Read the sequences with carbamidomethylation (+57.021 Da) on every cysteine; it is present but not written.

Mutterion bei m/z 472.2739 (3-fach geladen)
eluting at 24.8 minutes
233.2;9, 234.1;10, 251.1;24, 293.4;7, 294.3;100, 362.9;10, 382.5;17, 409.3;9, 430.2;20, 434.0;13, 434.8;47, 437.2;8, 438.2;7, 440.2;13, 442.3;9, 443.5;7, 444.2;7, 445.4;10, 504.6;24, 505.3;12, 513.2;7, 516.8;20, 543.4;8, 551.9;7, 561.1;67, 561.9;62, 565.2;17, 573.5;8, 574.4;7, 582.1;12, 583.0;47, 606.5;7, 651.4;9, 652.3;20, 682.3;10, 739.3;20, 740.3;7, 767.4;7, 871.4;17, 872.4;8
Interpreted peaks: 233.2 = b2-H2O; 251.1 = b2; 294.3 = y2; 382.5 = b7++; 409.3 = y3; 434.8 = y12+++; 445.4 = b9-H2O++; 516.8 = y10++; 561.1 = b11++; 565.2 = y5; 583.0 = y11++; 651.4 = y12++; 652.3 = y6; 767.4 = y7
Top candidate: LHK[Label:2H(4)]PPADSGVDLR[Label:13C(6)] (confidence 99%)
Mods: a SILAC label on K3 and a heavy SILAC label on R13
Precursor error: +1.8 ppm
Share of listed intensity explained: 55%
Source protein: Monocarboxylate transporter 4 (SLC16A3, O15427)
Observed mass: 1413.800 Da

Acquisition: Organism(s): Homo sapiens. Recorded for this sample: strain: RPE-1; material: cell lysate; extract: GFP nanotrap immunoprecipitation; silac channels: GFP (light), GFP-SNX3 (medium), GFP-SNX12 (heavy). Digested with trypsin. Fragmentation by CID; spectra measured on LTQ Orbitrap Velos. Fragment masses are of low resolution, good to about 0.5 m/z.